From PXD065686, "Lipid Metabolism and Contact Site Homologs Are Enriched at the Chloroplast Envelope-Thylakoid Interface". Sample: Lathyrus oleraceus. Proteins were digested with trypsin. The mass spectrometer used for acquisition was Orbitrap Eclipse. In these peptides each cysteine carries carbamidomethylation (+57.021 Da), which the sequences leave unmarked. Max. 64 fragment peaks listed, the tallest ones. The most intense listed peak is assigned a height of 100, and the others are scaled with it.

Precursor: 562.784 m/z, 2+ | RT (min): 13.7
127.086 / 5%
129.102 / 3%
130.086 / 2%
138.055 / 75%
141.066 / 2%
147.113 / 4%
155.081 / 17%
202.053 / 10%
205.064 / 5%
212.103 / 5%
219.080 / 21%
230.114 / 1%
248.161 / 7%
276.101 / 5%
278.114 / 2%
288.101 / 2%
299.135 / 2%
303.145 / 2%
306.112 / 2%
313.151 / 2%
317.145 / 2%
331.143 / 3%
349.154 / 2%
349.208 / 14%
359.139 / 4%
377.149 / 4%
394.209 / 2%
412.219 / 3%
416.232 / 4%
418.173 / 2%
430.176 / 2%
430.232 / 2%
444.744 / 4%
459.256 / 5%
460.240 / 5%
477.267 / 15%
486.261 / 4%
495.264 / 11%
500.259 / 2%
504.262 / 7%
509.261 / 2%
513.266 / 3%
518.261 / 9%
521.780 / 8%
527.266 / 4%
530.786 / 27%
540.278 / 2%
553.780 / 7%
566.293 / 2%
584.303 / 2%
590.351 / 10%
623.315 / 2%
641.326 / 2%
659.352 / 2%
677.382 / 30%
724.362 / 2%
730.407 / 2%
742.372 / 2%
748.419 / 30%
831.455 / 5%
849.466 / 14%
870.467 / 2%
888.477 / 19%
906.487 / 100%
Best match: AM(+15.99)GTASIQTTK, probability 99%
Modified residues: oxidation on M2; Calculated mass: 1123.5543 Da; Explained intensity: 73%; Cleavages seen: 10 of 10; Source protein: Transmembrane protein (KIW84_056748, A0A9D4WZ66); Residues: 147-157; Precursor neutral mass: 1123.553 Da; Order taken from the database: none
Marked peaks:
- y1-H2O, 129.102
- y1-NH3, 130.086
- y1, 147.113
- b2-CH4SO, 155.081
- M(+15.99)G internal, 205.064
- b3-CH4SO, 212.103
- b2, 219.080
- QT internal, 230.114
- y2, 248.161
- b3, 276.101
- M(+15.99)GT-H2O internal, 288.101
- M(+15.99)GT internal, 306.112
- b4-CH4SO, 313.151
- GTAS internal, 317.145
- a4, 349.154
- y3, 349.208
- b4-H2O, 359.139
- b4, 377.149
- y8-H2O 2+, 416.232
- b5-H2O, 430.176
- SIQT internal, 430.232
- y9-H2O 2+, 444.744
- y4-H2O, 459.256
- y4-NH3, 460.240
- y4, 477.267
- y10-CH4SO 2+, 495.264
- y10-H2O 2+, 518.261
- y10 2+, 527.266
- precursor-CH4SO 2+, 530.786
- precursor-H2O 2+, 553.780
- b7-CH4SO, 584.303
- y5, 590.351
- y6, 677.382
- y7-H2O, 730.407
- y7, 748.419
- y8-H2O, 831.455
- y8, 849.466
- y9-H2O, 888.477
- y9, 906.487